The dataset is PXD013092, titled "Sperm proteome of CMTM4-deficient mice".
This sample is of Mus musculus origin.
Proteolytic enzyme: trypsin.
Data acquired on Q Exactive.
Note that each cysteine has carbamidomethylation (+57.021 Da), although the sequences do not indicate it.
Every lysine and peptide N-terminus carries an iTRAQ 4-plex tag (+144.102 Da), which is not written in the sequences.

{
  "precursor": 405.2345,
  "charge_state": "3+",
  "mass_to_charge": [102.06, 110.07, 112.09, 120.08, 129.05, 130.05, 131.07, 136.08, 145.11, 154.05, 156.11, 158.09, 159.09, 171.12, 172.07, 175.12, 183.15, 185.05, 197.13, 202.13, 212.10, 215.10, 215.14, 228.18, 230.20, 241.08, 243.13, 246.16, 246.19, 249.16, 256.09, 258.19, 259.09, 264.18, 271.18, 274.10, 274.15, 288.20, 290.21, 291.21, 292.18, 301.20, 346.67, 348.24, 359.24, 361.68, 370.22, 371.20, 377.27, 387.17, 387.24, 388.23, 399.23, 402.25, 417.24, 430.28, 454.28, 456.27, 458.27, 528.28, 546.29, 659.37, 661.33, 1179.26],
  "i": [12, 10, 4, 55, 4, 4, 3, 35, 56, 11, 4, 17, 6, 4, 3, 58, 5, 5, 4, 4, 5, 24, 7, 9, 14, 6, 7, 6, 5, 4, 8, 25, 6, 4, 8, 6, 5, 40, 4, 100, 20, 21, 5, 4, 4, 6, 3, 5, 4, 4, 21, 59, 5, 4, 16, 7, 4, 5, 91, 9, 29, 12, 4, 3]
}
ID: LEAPLEELR (near certain)
Modifications: only the fixed ones
Theoretical neutral mass: 1212.6836 Da
Precursor mass error: -1.6 ppm
Neutral mass: 1212.682 Da
Order not fixed by the main ion series: none
Fragment annotation: 175.12 -> y1 | 288.20 -> y2 | 417.24 -> y3 | 546.29 -> y4 | 659.37 -> y5 | 258.19 -> b1 | 387.24 -> b2 | 458.27 -> b3 | 158.09 -> y1-NH3 | 271.18 -> y2-NH3 | 528.28 -> y4-H2O | 230.20 -> a1 | 359.24 -> a2 | 430.28 -> a3 | 399.23 -> precursor-H2O+++ | 102.06 -> Imm-E | 112.09 -> Imm-R-NH3 | 145.11 -> cleaved tag